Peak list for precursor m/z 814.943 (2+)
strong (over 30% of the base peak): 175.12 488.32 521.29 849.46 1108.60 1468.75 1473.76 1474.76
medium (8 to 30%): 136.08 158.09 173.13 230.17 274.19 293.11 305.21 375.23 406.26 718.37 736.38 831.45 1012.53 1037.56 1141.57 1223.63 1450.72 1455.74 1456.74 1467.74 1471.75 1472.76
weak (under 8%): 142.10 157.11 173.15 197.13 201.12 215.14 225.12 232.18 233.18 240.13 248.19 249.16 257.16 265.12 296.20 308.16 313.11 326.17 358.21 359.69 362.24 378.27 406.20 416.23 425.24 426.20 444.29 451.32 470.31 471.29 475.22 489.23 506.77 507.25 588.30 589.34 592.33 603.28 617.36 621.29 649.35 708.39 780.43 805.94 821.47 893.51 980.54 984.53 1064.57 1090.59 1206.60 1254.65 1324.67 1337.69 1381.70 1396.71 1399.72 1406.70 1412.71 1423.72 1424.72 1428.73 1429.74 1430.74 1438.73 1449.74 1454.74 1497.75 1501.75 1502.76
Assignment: (tmtpro)-TDAGSLYELTVR (confidence 99%)
Share of listed intensity explained: 59%
Bonds covered: 11 of 11
Protein match: F-box protein 2 (Fbxo2, A0A8I6A9Y7)
Protein positions: 311-322
Species: Rattus norvegicus
Observed mass: 1627.871 Da
Residues whose order the peaks leave open: none
Marked peaks:
y10: 1108.60
y1: 175.12
y4: 488.32
b2: 521.29
b6: 849.46
b5: 736.38
imm(Y): 136.08
b5-18: 718.37
internal YE: 293.11
b8: 1141.57
b6-18: 831.45
b7: 1012.53
y1-17: 158.09
y11: 1223.63
b1: 406.26
y9: 1037.56
internal SL-28: 173.13
y2: 274.19
cleaved tag: 305.21
y3: 375.23
b4: 649.35
y2-17: 257.16
b3: 592.33
y6: 780.43
y10-18: 1090.59
internal SL: 201.12
y7: 893.51
internal LYE: 406.20
a1: 378.27
y5: 617.36
y3-17: 358.21
y4-17: 471.29
y8: 980.54
a6: 821.47
internal LT: 215.14
prec-18^2: 805.94
y11-17: 1206.60
y4-18: 470.31
y1-18: 157.11
a5: 708.39
internal YE-28: 265.12
b10-18: 1337.69
internal LT-18: 197.13
b9: 1254.65
a7: 984.53
internal YELT: 507.25

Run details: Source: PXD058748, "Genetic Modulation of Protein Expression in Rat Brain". Material from Rattus norvegicus was analysed. Experimental condition: material: whole brain. The sample was digested using trypsin. Acquisition: HCD on Orbitrap Fusion.